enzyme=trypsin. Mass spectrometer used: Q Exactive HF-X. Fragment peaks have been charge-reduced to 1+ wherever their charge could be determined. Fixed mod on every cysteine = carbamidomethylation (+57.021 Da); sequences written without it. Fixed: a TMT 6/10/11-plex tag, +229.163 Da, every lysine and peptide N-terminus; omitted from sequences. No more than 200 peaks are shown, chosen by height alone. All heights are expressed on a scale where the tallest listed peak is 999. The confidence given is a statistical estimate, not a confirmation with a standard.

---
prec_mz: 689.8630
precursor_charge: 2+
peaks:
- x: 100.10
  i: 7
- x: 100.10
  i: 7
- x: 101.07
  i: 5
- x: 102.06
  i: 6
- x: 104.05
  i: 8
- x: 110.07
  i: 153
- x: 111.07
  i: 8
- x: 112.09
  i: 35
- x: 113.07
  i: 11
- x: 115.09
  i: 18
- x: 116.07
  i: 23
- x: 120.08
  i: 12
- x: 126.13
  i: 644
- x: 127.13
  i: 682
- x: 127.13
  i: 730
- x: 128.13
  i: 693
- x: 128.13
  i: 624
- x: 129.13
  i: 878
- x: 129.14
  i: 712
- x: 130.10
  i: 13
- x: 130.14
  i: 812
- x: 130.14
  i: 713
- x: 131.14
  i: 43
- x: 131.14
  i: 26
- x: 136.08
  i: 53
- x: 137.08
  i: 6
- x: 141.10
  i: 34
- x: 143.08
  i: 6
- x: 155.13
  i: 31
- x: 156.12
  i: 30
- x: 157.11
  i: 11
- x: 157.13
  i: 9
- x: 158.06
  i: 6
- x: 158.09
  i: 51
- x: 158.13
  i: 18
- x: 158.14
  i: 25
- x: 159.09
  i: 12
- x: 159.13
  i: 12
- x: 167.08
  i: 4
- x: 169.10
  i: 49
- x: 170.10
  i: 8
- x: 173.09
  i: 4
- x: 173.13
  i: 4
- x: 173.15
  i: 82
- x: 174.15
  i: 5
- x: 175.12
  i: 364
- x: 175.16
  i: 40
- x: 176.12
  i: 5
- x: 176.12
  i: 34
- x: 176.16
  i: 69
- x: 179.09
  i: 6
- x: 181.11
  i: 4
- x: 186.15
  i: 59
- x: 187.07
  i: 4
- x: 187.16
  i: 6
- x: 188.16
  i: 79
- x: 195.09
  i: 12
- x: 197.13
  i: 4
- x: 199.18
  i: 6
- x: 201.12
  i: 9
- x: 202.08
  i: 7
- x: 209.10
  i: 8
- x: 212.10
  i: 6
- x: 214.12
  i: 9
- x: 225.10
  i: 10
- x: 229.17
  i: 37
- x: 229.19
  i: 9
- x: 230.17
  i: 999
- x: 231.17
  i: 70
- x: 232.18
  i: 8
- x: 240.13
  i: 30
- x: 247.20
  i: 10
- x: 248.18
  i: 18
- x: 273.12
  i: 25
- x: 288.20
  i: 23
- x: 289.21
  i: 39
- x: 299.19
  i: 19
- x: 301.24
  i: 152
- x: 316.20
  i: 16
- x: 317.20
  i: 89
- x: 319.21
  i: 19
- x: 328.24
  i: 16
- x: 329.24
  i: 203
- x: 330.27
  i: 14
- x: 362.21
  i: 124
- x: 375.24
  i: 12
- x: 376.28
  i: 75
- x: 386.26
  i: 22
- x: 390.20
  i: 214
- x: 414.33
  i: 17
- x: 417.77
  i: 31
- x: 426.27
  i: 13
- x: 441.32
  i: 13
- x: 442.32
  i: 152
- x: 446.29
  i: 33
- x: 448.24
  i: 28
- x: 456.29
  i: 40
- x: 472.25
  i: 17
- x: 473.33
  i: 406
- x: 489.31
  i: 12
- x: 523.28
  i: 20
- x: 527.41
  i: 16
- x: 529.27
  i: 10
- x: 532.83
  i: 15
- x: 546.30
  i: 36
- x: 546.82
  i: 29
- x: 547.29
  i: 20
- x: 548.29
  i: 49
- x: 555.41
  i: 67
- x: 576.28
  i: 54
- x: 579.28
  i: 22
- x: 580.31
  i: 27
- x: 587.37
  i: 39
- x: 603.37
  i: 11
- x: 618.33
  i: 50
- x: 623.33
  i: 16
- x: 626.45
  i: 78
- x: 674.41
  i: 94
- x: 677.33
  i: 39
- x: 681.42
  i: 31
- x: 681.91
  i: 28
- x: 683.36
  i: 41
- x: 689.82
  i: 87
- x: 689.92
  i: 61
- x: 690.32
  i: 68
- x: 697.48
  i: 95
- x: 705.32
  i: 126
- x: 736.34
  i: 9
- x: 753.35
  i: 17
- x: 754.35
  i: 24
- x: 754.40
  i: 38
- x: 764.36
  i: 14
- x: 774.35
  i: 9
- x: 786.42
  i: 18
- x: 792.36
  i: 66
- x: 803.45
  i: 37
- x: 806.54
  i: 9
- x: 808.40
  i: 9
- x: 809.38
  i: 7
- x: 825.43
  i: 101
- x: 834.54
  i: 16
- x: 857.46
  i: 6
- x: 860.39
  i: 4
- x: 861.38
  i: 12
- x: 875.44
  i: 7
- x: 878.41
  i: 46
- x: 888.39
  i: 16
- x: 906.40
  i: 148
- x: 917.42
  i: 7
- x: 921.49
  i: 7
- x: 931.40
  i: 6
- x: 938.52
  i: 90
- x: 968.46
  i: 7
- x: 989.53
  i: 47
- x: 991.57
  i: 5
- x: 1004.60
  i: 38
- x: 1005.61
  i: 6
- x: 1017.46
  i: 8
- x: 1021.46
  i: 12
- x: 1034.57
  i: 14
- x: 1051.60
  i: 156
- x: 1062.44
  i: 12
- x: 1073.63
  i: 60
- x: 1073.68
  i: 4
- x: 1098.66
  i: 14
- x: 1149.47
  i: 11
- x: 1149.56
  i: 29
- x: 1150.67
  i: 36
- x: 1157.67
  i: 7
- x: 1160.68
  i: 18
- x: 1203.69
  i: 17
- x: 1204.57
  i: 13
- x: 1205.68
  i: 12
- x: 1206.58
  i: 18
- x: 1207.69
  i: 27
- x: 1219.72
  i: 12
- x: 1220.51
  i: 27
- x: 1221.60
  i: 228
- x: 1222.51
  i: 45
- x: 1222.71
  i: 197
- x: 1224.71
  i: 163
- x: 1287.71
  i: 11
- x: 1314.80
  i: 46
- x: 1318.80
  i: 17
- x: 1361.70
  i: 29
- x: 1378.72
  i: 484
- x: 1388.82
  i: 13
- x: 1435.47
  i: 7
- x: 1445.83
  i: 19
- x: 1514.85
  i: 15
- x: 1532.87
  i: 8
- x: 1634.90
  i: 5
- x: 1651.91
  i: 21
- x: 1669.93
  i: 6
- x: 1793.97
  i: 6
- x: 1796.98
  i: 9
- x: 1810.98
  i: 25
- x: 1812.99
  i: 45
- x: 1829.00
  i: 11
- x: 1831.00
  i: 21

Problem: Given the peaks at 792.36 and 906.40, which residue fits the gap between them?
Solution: The residue mass of asparagine (N) is 114.04, which matches the gap of 114.04.

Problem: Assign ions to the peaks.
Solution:
376.28: y1+ +K
473.33: y2+ +P
587.37: y3+ +N
674.41: y4+ +S
803.45: y5+ +E
989.53: y6+ +W
390.20: b1+ +C
576.28: b2+ +W
705.32: b3+ +E
792.36: b4+ +S
906.40: b5+ +N
786.42: y5-NH3+
774.35: b4-H2O+
888.39: b5-H2O+
362.21: a1+
548.29: a2+
677.33: a3+
764.36: a4+
878.41: a5+
1378.72: precursor+
102.06: immonium E
159.09: immonium W
230.17: intact tag
126.13: reporter
127.13: reporter
127.13: reporter
128.13: reporter
128.13: reporter
129.13: reporter
129.14: reporter
130.14: reporter
130.14: reporter
131.14: reporter
131.14: reporter
231.17: intact tag M+1
232.18: intact tag M+2

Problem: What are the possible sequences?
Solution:
* CWESNPK (confident)

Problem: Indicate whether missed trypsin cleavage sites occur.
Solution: No, none.

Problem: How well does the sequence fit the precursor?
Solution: The error is -0.2 ppm, given a calculated m/z of 689.8631.

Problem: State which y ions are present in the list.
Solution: y1, y2, y3, y4, y5 and y6.